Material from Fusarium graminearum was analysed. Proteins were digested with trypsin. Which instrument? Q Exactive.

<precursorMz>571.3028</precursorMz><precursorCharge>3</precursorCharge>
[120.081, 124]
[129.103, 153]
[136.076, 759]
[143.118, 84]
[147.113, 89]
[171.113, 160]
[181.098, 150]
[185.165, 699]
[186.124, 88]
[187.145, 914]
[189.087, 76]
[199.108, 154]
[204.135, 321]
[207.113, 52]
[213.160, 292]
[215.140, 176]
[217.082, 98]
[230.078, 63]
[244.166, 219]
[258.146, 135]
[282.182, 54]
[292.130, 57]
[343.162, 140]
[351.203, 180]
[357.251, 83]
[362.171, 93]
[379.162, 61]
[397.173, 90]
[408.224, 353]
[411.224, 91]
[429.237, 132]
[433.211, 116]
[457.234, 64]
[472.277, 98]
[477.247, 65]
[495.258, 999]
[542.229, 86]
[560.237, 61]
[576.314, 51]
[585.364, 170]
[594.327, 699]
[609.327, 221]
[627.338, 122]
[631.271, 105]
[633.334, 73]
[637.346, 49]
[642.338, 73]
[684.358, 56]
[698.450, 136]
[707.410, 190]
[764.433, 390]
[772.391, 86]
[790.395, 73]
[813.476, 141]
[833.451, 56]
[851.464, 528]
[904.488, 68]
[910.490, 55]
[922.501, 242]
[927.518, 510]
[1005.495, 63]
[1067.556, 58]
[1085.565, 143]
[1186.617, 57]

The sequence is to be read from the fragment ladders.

Neutral precursor mass: 1710.887 Da, from m/z 571.3028 at charge 3+.

Take water plus a proton (19.018) as the start and read the y series from the C-terminus:
y1 147.113: +128.095 = K
y2 204.135: +57.022 = G
y3 351.203: +147.068 = F
y4 408.224: +57.021 = G
y5 495.258: +87.034 = S
y6 594.327: +99.069 = V
y7 707.410: +113.083 = L/I
y8 764.433: +57.023 = G
y9 851.464: +87.031 = S
y10 922.501: +71.037 = A
y11 1085.565: +163.064 = Y
y12 1186.617: +101.052 = T
From the last y ion to the whole peptide (MH+): 525.28 = an open gap

From a start of one proton (1.007), the b ions read from the N-terminal end:
b2 213.160: +212.153 = a gap that could be L/I + V
b4 429.237: +216.077 = a gap that could be D + T, or E + S
b6 627.338: +198.101 = a gap that could be P + T
b7 790.395: +163.057 = Y
b ion 1005.495: +215.100 = a gap that could be N + T, or Q + S

From b 429.237, y 1186.617 and the neutral mass: 97.05 = P

Partial sequence: [212.153 Da][216.077 Da]PTYASGLVSGFGK. L = Leu or Ile.

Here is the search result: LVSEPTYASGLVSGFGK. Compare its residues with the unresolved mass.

212.153 = LV (calculated 212.152)
216.077 = SE (calculated 216.075)
The whole peptide comes to 1710.883 Da, against 1710.887 measured.

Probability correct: 0.99
Identified fragments: imm F at 120.081, y1-18 at 129.103, imm Y at 136.076, int(GL-28) at 143.118, y1 at 147.113, int(GL) at 171.113, int(PT-18) at 181.098, a2 at 185.165, y2-18 at 186.124, int(SE-28) at 189.087, int(PT) at 199.108, y2 at 204.135, b2 at 213.160, int(SE) at 217.082, int(SGL) at 258.146, b3-18 at 282.182, int(SGF) at 292.130, y3 at 351.203, int(PTY) at 362.171, int(YASG) at 379.162, y4 at 408.224, b4-18 at 411.224, b4 at 429.237, int(PTYA) at 433.211, y5-18 at 477.247, y5 at 495.258, y6-18 at 576.314, y6 at 594.327, b6-18 at 609.327, b6 at 627.338, y13-18^2 at 633.334, y13^2 at 642.338, y7 at 707.410, y8 at 764.433, b7-18 at 772.391, b7 at 790.395, y9-18 at 833.451, y9 at 851.464, y10-18 at 904.488, y10 at 922.501, b10 at 1005.495, y11-18 at 1067.556, y11 at 1085.565, y12 at 1186.617
Likely also present: TLNDIIDLPK [z=2] - b2 at 215.140, y2 at 244.166, y3 at 357.251, y4 at 472.277, y5 at 585.364, y6 at 698.450, y7 at 813.476, y8 at 927.518